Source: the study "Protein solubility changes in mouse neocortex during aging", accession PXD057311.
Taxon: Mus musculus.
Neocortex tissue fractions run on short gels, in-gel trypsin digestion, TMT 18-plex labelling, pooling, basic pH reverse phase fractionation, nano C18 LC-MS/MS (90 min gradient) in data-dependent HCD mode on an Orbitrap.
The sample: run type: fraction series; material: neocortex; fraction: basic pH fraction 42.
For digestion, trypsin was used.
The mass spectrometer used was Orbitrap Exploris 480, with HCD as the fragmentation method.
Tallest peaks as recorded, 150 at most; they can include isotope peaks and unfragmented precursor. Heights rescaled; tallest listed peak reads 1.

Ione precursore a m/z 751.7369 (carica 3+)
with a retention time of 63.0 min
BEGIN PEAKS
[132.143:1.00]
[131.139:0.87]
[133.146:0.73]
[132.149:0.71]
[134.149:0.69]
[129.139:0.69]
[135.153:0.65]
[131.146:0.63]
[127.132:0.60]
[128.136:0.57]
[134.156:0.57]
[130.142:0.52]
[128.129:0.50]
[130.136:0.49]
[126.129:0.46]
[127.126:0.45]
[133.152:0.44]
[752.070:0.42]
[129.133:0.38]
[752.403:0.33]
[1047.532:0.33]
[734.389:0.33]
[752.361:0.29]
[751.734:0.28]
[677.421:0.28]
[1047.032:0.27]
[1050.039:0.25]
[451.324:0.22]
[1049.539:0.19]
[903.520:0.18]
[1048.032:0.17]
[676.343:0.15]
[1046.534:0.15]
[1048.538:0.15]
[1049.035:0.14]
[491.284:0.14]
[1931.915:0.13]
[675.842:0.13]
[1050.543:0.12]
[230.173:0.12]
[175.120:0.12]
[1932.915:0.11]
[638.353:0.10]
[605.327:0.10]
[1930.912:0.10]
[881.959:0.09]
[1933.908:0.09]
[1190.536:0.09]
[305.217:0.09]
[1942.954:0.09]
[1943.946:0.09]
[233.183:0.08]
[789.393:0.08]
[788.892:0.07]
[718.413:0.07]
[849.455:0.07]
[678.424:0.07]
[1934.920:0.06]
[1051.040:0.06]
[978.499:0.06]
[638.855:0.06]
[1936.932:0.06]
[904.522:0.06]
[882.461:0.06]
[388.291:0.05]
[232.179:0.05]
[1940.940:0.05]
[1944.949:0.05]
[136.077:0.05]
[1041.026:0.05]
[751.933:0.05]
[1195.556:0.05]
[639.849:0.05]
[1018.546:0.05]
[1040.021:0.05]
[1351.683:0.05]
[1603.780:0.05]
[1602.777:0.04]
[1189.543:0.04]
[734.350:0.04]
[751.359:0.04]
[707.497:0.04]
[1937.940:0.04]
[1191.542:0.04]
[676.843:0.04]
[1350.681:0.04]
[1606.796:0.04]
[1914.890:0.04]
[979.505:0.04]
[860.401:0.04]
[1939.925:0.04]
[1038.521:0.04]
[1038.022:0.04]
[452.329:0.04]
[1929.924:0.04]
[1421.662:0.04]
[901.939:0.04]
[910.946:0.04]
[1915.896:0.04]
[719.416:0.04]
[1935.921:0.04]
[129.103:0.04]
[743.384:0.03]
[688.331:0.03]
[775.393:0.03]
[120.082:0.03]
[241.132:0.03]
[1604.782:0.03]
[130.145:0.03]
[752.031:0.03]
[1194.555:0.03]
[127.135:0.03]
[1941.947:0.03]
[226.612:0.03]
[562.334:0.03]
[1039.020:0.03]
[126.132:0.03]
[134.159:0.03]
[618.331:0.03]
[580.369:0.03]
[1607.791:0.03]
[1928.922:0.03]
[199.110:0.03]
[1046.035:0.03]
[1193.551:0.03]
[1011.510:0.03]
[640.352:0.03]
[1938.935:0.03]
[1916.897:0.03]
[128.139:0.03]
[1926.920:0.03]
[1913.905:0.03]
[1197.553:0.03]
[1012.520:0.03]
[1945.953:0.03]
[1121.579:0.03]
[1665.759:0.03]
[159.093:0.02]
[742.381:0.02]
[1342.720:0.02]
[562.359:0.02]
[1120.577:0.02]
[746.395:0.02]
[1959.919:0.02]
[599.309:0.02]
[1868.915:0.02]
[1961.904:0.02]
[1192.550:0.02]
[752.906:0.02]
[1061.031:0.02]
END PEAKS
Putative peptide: [TMTpro]-ADNLMETRDPEPEK[TMTpro] (99%)
Modified residues: a TMTpro tag on the N-terminus and a TMTpro tag on K14
Elemental formula: C83[13C]14H159N21[15N]4O33S
Error: +12.6 ppm
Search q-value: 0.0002
Protein match: Trimethylguanosine synthase (Tgs1, Q923W1)
Organism: Mus musculus
Precursor neutral mass: 2252.189 Da
Explained peaks:
reporter	126.129
reporter	126.132
reporter	127.126
reporter	127.132
reporter	127.135
reporter	128.129
reporter	128.136
reporter	128.139
reporter	129.133
reporter	129.139
reporter	130.136
reporter	130.142
reporter	130.145
reporter	131.139
reporter	131.146
reporter	132.143
reporter	132.149
reporter	133.146
reporter	133.152
reporter	134.149
reporter	134.156
reporter	134.159
reporter	135.153
tag ion	305.217
y(1)	451.324
y(1) 13C	452.329
b(2)	491.284
y(2)-H2O	562.359
y(2)	580.369
b(3)	605.327
b(8)++	618.331
y(8)++	638.353
y(8)++ 13C	638.855
b(9)++	675.842
b(9)++ 13C	676.343
b(9)++ 13C2	676.843
y(3)	677.421
y(3) 13C	678.424
b(4)	718.413
b(4) 13C	719.416
prec+++	751.734
prec+++ 13C	752.070
prec+++ 13C2	752.403
b(11)++	788.892
b(11)++ 13C	789.393
b(5)	849.455
y(12)++	881.959
y(12)++ 13C	882.461
b(13)++	901.939
y(5)	903.520
y(5) 13C	904.522
b(6)	978.499
b(6) 13C	979.505
y(6)	1018.546
b(9)	1350.681
b(9) 13C	1351.683